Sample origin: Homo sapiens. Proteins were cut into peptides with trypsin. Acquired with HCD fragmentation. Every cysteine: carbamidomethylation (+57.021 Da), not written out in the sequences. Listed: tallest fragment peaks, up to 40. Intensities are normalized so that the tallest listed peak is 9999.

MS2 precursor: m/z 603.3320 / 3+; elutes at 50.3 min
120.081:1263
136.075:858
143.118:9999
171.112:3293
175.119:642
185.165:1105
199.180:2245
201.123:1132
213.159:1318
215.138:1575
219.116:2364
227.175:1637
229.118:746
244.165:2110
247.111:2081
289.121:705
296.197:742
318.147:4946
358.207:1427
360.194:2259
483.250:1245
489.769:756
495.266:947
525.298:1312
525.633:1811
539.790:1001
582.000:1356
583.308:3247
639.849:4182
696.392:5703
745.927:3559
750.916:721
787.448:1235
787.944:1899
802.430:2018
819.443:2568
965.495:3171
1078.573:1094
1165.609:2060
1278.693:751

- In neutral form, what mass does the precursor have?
  1806.974 Da. Working: subtract the proton mass 1.00728 from the m/z, then multiply by 3.

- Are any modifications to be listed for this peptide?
  Yes, this peptide carries oxidation on M3.

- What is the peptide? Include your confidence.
  GIM(+15.99)VLLSIYGLHHNPK, confident, 99%

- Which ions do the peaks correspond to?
    244.165 y2 +PK
  358.207 y3 +N
  495.266 y4 +H
  802.430 y7 +GLH
  965.495 y8 +Y
  483.250 y8++
  1078.573 y9 +I
  539.790 y9++
  1165.609 y10 +S
  583.308 y10++
  1278.693 y11 +L
  639.849 y11++
  696.392 y12++ +L
  745.927 y13++ +V
  819.443 y14++ +M(+15.99)
  171.112 b2 +GI
  318.147 b3 +M(+15.99)
  787.448 y14-CH4SO++
  143.118 a2
  582.000 prec-CH4SO+++
  185.165 internal VL-CO
  199.180 internal LL-CO
  201.123 internal LS
  213.159 internal VL
  219.116 internal M(+15.99)V-CO
  227.175 internal LL
  247.111 internal M(+15.99)V
  360.194 internal IM(+15.99)V
  136.075 imm Y
  787.944 y14-CH4SO++ isotope

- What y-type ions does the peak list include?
  y2, y3, y4, y7, y8, y9, y10, y11, y12, y13 and y14.

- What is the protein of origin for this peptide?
  Cytochrome P450 4A11 (CYP4A11, Q02928), residues 408 to 423 (shared; other genes: 1).

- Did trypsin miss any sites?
  No missed cleavages.

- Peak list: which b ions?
  b2 and b3.